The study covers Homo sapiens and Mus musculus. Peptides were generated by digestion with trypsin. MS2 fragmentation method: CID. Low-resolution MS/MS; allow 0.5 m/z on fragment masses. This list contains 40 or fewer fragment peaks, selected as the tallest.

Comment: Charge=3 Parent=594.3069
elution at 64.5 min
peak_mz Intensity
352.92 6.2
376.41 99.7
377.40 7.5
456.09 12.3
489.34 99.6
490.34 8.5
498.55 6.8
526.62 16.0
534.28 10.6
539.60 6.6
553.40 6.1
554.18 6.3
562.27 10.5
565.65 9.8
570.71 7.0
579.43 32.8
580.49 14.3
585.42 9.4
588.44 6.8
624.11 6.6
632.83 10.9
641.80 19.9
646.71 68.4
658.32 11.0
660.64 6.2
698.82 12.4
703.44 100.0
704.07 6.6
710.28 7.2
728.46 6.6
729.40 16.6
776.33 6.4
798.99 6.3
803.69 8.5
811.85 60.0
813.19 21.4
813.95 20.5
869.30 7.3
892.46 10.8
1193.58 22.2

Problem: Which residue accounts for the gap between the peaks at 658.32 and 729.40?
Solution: Spacing 71.08 -> alanine (A), residue mass 71.04.

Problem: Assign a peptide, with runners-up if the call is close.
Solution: DTNNNVAYWDVLK[TMT6plex]
P(correct): 99%

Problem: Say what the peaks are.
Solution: {"y1": 376.41, "y1 iso1": 377.40, "y2": 489.34, "y2 iso1": 490.34, "y7-18^2+": 553.40, "y7^2+": 562.27, "b11^2+": 646.71, "b6": 658.32, "y4 or b12^2+": 703.44, "b7": 729.40, "b8": 892.46, "b10": 1193.58}

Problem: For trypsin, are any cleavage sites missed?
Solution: There are none.

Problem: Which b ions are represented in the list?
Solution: b6, b7, b8, b10 and b11.